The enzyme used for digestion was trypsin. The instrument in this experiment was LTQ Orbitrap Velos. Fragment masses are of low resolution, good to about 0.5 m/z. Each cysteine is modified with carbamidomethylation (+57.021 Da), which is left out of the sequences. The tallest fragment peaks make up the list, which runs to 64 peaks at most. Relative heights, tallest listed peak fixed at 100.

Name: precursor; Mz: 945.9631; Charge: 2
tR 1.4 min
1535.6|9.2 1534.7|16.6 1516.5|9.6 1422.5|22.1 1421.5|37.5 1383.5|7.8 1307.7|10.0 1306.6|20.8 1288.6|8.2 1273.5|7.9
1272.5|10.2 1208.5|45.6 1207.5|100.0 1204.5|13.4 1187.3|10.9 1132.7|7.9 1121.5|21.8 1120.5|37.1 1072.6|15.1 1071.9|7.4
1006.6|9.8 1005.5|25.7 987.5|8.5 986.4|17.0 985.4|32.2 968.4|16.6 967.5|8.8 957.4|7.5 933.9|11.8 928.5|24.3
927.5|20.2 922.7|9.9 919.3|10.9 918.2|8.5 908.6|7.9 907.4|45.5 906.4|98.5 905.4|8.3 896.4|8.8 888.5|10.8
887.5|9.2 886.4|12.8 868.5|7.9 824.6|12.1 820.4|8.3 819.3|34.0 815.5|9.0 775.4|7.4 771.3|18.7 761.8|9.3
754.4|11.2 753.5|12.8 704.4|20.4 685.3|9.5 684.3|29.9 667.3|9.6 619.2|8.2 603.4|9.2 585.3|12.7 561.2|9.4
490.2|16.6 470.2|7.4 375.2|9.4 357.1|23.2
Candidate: NELLDVSDVSDTIN(+0.98)SIR (98%)
PTMs: deamidation on N14 | Formula: C78H131N21O33 | Theoretical neutral mass: 1889.9218 Da | Error: -5.4 ppm | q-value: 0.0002
Fragment annotation:
357.1,b_3
375.2,y_3
470.2,b_4
490.2,y_4
585.3,b_5
603.4,y_5
667.3,b_6-NH3
684.3,b_6
685.3,b_6 isotope
704.4,y_6
771.3,b_7
819.3,y_7
820.4,y_7 isotope
824.6,y_15++
868.5,b_8-H2O
886.4,b_8
887.5,b_8 isotope
906.4,y_8
907.4,y_8 isotope
957.4,a_9
967.5,b_9-H2O
968.4,b_9-NH3
985.4,b_9
986.4,b_9 isotope
1005.5,y_9
1006.6,y_9 isotope
1072.6,b_10
1120.5,y_10
1121.5,y_10 isotope
1187.3,b_11
1207.5,y_11
1208.5,y_11 isotope
1288.6,b_12 or y_12-H2O
1306.6,y_12
1307.7,y_12 isotope
1383.5,b_13-H2O
1421.5,y_13
1422.5,y_13 isotope
1534.7,y_14
1535.6,y_14 isotope